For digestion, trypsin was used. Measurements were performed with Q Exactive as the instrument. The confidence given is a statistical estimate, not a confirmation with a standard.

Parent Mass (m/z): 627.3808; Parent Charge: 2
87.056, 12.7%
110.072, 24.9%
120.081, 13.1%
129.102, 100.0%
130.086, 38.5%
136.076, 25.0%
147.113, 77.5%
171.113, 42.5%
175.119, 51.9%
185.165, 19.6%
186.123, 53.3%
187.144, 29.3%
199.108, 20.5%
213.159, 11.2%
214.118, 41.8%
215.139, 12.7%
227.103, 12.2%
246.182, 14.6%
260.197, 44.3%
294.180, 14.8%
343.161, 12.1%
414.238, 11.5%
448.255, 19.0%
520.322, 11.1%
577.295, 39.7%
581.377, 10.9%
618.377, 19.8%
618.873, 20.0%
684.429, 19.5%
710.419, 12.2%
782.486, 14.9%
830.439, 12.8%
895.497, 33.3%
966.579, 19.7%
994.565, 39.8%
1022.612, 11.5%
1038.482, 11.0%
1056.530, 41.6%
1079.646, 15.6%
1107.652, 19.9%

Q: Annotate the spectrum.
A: y1-H2O at 129.102, y1 at 147.113, y2 at 260.197, b9 at 994.565, y1-NH3 at 130.086, b8 at 895.497, precursor-NH3²⁺ at 618.873, b10 at 1107.652, precursor-H2O²⁺ at 618.377, a9 at 966.579, b8²⁺ at 448.255, y10-H2O at 1079.646, b6 at 710.419, b5 at 581.377

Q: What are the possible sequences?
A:
#1 RTPIIEQGVLK | 99%

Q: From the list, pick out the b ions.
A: b5, b6, b8, b9 and b10.

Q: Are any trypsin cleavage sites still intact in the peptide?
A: 1 left uncut: after R1.

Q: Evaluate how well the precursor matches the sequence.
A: Calculation gives m/z 627.3824, hence an error of -2.6 ppm.

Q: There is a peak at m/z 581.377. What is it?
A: That peak, m/z 581.377, is b5: the first 5 residues (RTPII), charge 1+.